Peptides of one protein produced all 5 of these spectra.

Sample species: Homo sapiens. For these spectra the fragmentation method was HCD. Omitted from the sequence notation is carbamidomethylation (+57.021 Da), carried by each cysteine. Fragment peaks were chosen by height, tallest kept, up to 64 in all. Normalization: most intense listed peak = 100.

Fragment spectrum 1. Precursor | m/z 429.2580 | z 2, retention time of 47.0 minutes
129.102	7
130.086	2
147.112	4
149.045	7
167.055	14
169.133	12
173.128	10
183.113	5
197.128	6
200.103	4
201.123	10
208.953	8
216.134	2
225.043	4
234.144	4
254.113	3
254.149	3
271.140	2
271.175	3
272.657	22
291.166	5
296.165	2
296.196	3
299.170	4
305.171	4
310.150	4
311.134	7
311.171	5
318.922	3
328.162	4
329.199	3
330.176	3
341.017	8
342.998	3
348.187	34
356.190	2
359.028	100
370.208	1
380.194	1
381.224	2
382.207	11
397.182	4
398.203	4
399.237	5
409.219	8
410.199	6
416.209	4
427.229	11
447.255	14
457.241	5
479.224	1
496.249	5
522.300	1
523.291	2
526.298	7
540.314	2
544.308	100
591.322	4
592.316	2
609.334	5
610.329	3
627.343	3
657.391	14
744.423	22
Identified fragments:
- y(1)-H2O, 129.10
- y(1)-NH3, 130.09
- y(1), 147.11
- PV-CO internal, 169.13
- a(2), 173.13
- b(2)-H2O, 183.11
- PV internal, 197.13
- b(2), 201.12
- y(2)-H2O, 216.13
- y(2), 234.14
- PVG internal, 254.15
- y(6)²⁺, 272.66
- y(3), 291.17
- b(3)-H2O, 296.20
- PVGG internal, 311.17
- y(7)²⁺, 329.20
- y(4)-H2O, 330.18
- y(4), 348.19
- PVGGS internal, 398.20
- y(5), 447.26
- y(6)-H2O, 526.30
- y(6), 544.31
- y(7), 657.39
- y(8), 744.42
Best candidate: ISLPVGGSK (99%)

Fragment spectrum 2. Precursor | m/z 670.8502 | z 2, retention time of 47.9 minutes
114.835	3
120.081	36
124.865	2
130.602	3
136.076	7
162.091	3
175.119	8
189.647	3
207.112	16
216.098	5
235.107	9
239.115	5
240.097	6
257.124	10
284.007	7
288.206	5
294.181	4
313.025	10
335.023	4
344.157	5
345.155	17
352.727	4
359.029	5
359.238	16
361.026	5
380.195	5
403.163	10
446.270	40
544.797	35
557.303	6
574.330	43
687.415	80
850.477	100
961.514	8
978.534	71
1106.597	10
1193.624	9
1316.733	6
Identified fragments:
- Imm-F, 120.08
- Imm-Y, 136.08
- y(1), 175.12
- a(2), 207.11
- SQ internal, 216.10
- b(2), 235.11
- QQ internal, 257.12
- y(2), 288.21
- SQQ internal, 344.16
- b(3)-H2O, 345.16
- y(3), 359.24
- y(4), 446.27
- y(9)-H2O²⁺, 544.80
- y(5)-NH3, 557.30
- y(5), 574.33
- y(6), 687.42
- y(7), 850.48
- y(8)-NH3, 961.51
- y(8), 978.53
- y(9), 1106.60
- y(10), 1193.62
Best candidate: FSQQYLQSALR (99%)

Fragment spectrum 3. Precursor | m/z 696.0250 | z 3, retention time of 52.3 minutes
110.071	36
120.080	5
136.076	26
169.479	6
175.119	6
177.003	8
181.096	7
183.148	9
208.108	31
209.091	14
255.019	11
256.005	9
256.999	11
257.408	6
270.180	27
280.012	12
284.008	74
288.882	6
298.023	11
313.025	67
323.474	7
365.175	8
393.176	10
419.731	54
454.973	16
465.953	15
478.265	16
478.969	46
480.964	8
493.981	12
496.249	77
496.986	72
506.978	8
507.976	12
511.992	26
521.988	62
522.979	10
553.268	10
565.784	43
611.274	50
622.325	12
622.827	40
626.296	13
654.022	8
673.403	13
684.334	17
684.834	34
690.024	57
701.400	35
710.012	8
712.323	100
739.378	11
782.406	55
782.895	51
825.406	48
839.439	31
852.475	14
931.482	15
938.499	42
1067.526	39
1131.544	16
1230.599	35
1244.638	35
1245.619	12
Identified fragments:
- Imm-H, 110.07
- Imm-Y, 136.08
- y(1), 175.12
- b(2)-H2O, 208.11
- b(2)-NH3, 209.09
- b(4)-NH3, 393.18
- b(8)-H2O²⁺, 419.73
- y(4), 496.25
- b(10)-H2O²⁺, 565.78
- y(5), 611.27
- b(11)-H2O²⁺, 622.33
- b(11)-NH3²⁺, 622.83
- PVHYE internal, 626.30
- y(11)²⁺, 684.33
- prec-H2O³⁺, 690.02
- b(7)-H2O, 701.40
- y(6), 712.32
- PVHYEL internal, 739.38
- y(13)²⁺, 782.41
- y(7), 825.41
- b(8)-NH3, 839.44
- y(8), 938.50
- y(9), 1067.53
- b(10)-NH3, 1131.54
- y(10), 1230.60
- b(11)-NH3, 1244.64
Best candidate: QPSPLPVHYELLTDGYTR (99%)

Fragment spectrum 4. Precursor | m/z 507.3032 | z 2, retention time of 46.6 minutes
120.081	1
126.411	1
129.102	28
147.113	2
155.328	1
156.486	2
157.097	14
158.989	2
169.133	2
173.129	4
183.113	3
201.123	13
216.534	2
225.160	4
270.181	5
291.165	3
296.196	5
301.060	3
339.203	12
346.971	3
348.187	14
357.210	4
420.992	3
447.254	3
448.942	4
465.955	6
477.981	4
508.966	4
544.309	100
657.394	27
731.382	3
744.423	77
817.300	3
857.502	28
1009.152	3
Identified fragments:
- a(2), 129.10
- y(1), 147.11
- b(2), 157.10
- IS-CO internal, 173.13
- IS-H2O internal, 183.11
- IS internal, 201.12
- b(3), 270.18
- y(3), 291.17
- b(4)-H2O, 339.20
- y(4), 348.19
- b(4), 357.21
- y(5), 447.25
- y(6), 544.31
- y(7), 657.39
- y(8), 744.42
- y(9), 857.50
Best candidate: GVISLPVGGSK (99%)

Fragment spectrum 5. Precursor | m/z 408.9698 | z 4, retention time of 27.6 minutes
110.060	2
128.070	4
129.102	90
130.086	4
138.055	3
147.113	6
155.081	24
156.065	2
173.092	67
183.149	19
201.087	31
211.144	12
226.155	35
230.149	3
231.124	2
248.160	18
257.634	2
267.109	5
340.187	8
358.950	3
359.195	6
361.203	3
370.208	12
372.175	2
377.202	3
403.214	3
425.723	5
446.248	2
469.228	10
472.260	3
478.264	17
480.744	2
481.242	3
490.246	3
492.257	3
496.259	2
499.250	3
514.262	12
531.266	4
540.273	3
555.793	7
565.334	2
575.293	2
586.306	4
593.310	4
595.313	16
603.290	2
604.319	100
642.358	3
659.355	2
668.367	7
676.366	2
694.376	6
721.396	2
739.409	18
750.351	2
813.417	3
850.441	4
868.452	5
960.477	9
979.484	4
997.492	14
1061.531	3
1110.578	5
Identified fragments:
- y(1)-H2O, 129.10
- y(1)-NH3, 130.09
- y(1), 147.11
- a(2), 173.09
- PL-CO internal, 183.15
- b(2), 201.09
- PL internal, 211.14
- PK internal, 226.16
- y(2)-H2O, 230.15
- y(2), 248.16
- y(4)²⁺, 257.63
- HE internal, 267.11
- PLE internal, 340.19
- y(12)⁴⁺, 358.95
- y(3)-H2O, 359.20
- y(6)-H2O²⁺, 361.20
- y(6)²⁺, 370.21
- LEE internal, 372.18
- y(3), 377.20
- y(10)³⁺, 403.21
- y(7)-H2O²⁺, 425.72
- PLEE internal, 469.23
- y(12)³⁺, 478.26
- y(8)-H2O²⁺, 490.25
- EPKH internal, 492.26
- b(9)²⁺, 496.26
- y(8)²⁺, 499.25
- y(4), 514.26
- y(9)²⁺, 555.79
- PKPLE internal, 565.33
- y(10)-H2O²⁺, 595.31
- y(10)²⁺, 604.32
- y(5), 642.36
- y(11)-H2O²⁺, 659.36
- y(11)²⁺, 668.37
- PKPLEE internal, 694.38
- y(6)-H2O, 721.40
- y(6), 739.41
- y(7)-H2O, 850.44
- y(7), 868.45
- y(8)-H2O, 979.48
- y(8), 997.49
- y(9), 1110.58
Best candidate: AEPKPLEEPKHETK (99%)

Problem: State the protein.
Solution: Putative RNA-binding protein 15B (RBM15B, Q8NDT2).

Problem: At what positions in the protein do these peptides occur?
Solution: QPSPLPVHYELLTDGYTR (502-519), AEPKPLEEPKHETK (693-706), GVISLPVGGSK (835-845), ISLPVGGSK (837-845), FSQQYLQSALR (861-871).

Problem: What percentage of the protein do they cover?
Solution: Residues covered: 54; residues in the protein: 890; coverage: 6%.